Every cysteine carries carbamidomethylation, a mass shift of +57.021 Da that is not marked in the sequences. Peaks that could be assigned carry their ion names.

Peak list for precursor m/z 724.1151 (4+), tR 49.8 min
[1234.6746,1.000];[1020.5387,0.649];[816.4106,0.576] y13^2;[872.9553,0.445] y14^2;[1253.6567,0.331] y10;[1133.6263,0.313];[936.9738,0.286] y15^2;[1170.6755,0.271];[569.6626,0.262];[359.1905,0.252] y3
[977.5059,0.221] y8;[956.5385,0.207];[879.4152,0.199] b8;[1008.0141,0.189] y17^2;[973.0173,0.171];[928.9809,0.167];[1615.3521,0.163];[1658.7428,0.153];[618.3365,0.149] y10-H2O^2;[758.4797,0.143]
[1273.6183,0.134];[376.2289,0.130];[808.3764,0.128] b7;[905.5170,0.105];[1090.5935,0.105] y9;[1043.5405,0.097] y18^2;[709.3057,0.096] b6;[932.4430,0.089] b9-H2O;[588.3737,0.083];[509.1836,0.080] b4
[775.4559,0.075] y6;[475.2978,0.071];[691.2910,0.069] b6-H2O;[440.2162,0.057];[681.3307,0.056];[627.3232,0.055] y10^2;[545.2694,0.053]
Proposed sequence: YTDESLVAAAQLSYQYISDRFLPDK, probability 0.99
Modifications: none
Molecular formula: C131H197N31O43
Intensity explained: 45%
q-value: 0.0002
Protein: Chaperone protein ClpC1, chloroplastic (CLPC1, Q9FI56)
Residues: 460-484
Organism: Arabidopsis thaliana
Residues whose order the peaks leave open: Y1-E4, S5-L6, S13-Q15, S18-D19, R20-L22, P23-K25

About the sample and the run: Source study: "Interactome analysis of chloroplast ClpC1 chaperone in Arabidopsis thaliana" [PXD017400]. Organism of origin: Arabidopsis thaliana. Conditions of this sample: material: rosette leaf, StrepTactin affinity eluate. Digestion was done with trypsin. Run on Q Exactive.